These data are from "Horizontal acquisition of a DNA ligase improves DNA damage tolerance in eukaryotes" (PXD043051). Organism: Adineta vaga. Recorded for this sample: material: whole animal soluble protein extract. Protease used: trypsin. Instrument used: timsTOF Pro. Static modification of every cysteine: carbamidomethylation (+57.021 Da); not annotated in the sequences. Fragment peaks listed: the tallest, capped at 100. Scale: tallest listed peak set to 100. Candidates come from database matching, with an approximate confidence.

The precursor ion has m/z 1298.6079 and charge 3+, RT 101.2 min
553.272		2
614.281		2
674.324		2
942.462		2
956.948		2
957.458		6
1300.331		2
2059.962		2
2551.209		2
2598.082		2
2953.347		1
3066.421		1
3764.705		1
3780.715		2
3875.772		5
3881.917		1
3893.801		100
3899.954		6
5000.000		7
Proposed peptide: LQQDEDVLDTWFSSGLFPFSSFGWPMETDDLKR 90%
Elemental formula: C178H253N41O56S
Bond coverage: 8 of 32
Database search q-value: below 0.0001
Precursor neutral mass: 3892.802 Da
Order taken from the database: Q2-E5, D6-V7, D9-W11, F12-L16, P18-F22, G23-R33
Fragment matches: 674.324 = y11++, 956.948 = y16++, 2059.962 = y17 +F, 2551.209 = y22, 2953.347 = y25 +DTW, 3066.421 = y26 +L, 3780.715 = y32, 614.281 = b5, 3893.801 = prec